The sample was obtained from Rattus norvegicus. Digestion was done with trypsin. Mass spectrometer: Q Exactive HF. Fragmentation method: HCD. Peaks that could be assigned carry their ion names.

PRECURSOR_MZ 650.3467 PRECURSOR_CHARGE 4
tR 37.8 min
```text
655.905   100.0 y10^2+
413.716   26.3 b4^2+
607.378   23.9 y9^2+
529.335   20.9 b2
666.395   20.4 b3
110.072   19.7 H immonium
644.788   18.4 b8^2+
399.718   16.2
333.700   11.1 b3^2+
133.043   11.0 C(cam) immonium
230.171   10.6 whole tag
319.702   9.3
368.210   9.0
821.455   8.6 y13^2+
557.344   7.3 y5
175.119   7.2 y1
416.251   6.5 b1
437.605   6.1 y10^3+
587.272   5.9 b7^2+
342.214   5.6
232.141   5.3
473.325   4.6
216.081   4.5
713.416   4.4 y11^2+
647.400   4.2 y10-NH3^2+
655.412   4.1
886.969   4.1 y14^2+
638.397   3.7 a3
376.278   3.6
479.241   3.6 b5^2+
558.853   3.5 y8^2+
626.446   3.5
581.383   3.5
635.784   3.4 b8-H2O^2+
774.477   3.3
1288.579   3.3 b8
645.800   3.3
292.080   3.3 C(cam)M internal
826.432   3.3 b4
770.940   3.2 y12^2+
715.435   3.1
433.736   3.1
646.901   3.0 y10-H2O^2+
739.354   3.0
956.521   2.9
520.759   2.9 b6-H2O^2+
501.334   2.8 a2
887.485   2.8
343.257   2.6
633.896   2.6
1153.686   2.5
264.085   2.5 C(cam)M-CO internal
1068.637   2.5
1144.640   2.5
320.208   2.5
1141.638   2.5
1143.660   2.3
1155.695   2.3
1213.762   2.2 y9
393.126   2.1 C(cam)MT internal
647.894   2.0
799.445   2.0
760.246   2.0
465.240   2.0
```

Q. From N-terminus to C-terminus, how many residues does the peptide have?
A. 18 residues.

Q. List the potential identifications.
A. (tmt)-WLHC(cam)MTDDPPTTK(tmt)PLTAR (high)

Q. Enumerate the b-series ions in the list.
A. b1, b2, b3, b4, b5, b7 and b8.

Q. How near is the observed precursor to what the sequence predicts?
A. The calculated m/z comes out at 650.3448, for an error of +3.0 ppm.

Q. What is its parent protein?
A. NADH dehydrogenase [ubiquinone] 1 alpha subcomplex subunit 12 (Ndufa12, F1LXA0), residues 93 to 110 (not unique: other genes encoding it, 1).